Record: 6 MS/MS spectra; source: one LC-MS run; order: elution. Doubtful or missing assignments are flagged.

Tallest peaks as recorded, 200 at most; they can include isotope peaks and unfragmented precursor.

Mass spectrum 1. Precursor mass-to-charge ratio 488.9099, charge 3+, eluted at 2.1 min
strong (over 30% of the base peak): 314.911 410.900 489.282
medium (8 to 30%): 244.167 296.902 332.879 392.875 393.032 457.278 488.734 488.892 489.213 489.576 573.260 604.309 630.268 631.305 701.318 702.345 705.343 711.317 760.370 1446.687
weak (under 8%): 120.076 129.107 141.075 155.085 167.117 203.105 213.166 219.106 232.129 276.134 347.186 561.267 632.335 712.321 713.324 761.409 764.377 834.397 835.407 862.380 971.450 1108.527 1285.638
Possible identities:
#1 AKEFGATEC[Propionamide]VNPK | high, 90%
Calculated mass: 1463.7079 Da
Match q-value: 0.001
Precursor neutral mass: 1463.708 Da
Stretches of unproven order: A1-A6, V10-N11, P12-K13
Matched peaks: [(244.167, "y(2) +PK"), (457.278, "y(4) +VN"), (760.370, "y(6) +EC[Propionamide]"), (604.309, "b(6)"), (705.343, "b(7) +T"), (834.397, "b(8) +E"), (971.450, "y(9)-18")]

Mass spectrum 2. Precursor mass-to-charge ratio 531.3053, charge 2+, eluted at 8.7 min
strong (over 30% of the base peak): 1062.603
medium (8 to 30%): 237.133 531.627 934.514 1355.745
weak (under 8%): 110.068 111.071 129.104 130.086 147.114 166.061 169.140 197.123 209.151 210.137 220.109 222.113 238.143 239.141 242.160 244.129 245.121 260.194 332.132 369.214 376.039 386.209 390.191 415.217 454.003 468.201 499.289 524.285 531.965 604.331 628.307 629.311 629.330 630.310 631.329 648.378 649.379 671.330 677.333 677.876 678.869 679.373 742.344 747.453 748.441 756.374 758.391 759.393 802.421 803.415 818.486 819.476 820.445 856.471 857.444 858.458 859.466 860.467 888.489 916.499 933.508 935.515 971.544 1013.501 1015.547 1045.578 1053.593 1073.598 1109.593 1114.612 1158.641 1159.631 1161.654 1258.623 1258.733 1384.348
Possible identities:
#1 KDAVGMSLIK | high, 90%
Calculated mass: 1060.5951 Da
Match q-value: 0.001
Precursor neutral mass: 1060.596 Da
Stretches of unproven order: G5-L8
Matched peaks: [(147.114, "y(1) +K"), (260.194, "y(2) +I"), (648.378, "y(6)"), (747.453, "y(7) +V"), (818.486, "y(8) +A"), (933.508, "y(9) +D"), (244.129, "b(2) +KD"), (802.421, "b(8)"), (129.104, "y(1)-18"), (130.086, "y(1)-17"), (916.499, "y(9)-17"), (671.330, "b(7)-18")]

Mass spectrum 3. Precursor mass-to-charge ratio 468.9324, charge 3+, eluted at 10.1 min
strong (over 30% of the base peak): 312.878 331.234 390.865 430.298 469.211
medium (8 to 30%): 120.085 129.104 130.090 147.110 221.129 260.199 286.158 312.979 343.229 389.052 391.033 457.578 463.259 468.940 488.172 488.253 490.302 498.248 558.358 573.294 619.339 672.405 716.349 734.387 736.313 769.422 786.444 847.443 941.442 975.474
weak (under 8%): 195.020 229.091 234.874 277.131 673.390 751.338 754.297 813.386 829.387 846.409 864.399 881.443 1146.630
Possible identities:
#1 KITFENNQVALK | very high, 99%
Calculated mass: 1403.7773 Da
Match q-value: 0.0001
Precursor neutral mass: 1403.775 Da
Stretches of unproven order: K1-T3
Matched peaks: [(147.110, "y(1) +K"), (260.199, "y(2) +L"), (331.234, "y(3) +A"), (430.298, "y(4) +V"), (558.358, "y(5) +Q"), (672.405, "y(6) +N"), (786.444, "y(7) +N"), (343.229, "b(3) +KIT"), (490.302, "b(4) +F"), (619.339, "b(5) +E"), (847.443, "b(7) +NN"), (975.474, "b(8) +Q"), (488.253, "b(8)^2"), (573.294, "b(10)^2 +VA"), (769.422, "y(7)-17"), (716.349, "b(6)-17"), (463.259, "precursor-17^3"), (229.091, "NN internal")]

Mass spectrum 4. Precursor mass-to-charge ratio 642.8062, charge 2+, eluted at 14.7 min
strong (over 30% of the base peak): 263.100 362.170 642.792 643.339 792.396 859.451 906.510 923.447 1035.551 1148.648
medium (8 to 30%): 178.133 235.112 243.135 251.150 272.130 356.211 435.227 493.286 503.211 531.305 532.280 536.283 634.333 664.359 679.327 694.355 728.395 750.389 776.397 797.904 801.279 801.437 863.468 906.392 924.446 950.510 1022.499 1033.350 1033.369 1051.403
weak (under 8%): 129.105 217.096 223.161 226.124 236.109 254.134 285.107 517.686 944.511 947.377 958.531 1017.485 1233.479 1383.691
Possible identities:
#1 DFVMQQTM[Oxidation]LR | high, 90%
Calculated mass: 1283.6002 Da
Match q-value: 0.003
Precursor neutral mass: 1283.598 Da
Stretches of unproven order: D1-F2, M8-R10
Matched peaks: [(435.227, "y(3) +M[Oxidation]LR"), (536.283, "y(4) +T"), (792.396, "y(6) +QQ"), (923.447, "y(7) +M"), (1022.499, "y(8) +V"), (263.100, "b(2) +DF"), (362.170, "b(3) +V"), (728.395, "y(6)-64"), (924.446, "y(7) 13C")]

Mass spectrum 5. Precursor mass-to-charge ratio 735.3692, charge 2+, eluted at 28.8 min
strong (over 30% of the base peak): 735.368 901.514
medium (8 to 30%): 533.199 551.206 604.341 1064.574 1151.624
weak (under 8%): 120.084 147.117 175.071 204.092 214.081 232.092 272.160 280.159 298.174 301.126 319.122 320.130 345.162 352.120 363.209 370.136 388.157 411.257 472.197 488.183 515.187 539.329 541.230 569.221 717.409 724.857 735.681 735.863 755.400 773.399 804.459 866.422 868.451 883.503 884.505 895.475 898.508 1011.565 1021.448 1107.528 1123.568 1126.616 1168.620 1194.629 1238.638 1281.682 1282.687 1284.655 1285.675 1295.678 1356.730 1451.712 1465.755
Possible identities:
#1 SGSSYSLSAEVLNR | low, 40%
#2 SGSSSYLSAEVLNR | very low, 15%
#3 something else | low, 45%
The peaks leave doubt about the order of one residue pair.
Precursor neutral mass: 1468.724 Da
Matched peaks (top candidate): [(901.514, "y(8)"), (1151.624, "y(10) +YS"), (1238.638, "y(11) +S"), (232.092, "b(3) +SGS"), (319.122, "b(4) +S"), (569.221, "b(6) +YS"), (883.503, "y(8)-18"), (214.081, "b(3)-18"), (551.206, "b(6)-18"), (735.368, "precursor^2"), (175.071, "SS internal"), (272.160, "LSA internal"), (735.863, "precursor^2 13C")]

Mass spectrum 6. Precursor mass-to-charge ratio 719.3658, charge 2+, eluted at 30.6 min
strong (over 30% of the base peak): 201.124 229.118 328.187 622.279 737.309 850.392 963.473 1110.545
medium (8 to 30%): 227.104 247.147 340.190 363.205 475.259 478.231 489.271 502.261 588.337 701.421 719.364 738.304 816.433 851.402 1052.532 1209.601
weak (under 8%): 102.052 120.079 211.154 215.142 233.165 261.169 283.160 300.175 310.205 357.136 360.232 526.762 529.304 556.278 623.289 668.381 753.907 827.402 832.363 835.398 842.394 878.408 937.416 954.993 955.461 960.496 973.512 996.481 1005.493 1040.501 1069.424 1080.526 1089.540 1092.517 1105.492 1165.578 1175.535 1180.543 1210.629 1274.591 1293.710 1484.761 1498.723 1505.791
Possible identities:
#1 DIVFLLDGSDSTR | very high, 99%
Calculated mass: 1436.7147 Da
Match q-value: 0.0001
Precursor neutral mass: 1436.717 Da
Stretches of unproven order: D1-I2, G8-S9, S11-R13
Matched peaks: [(363.205, "y(3) +STR"), (478.231, "y(4) +D"), (622.279, "y(6) +GS"), (737.309, "y(7) +D"), (850.392, "y(8) +L"), (963.473, "y(9) +L"), (1110.545, "y(10) +F"), (1209.601, "y(11) +V"), (229.118, "b(2) +DI"), (328.187, "b(3) +V"), (475.259, "b(4) +F"), (588.337, "b(5) +L"), (701.421, "b(6) +L"), (960.496, "b(9) +DGS"), (832.363, "y(8)-18"), (1092.517, "y(10)-18"), (201.124, "a(2)"), (719.364, "precursor^2"), (360.232, "IVF internal"), (489.271, "FLLD internal"), (120.079, "imm(F)"), (623.289, "y(6) 13C"), (851.402, "y(8) 13C")]

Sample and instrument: The sample derives from Dicentrarchus labrax. The sample: run type: pooled QC. Enzymatic digestion was performed using trypsin. For these measurements the instrument was TripleTOF 5600.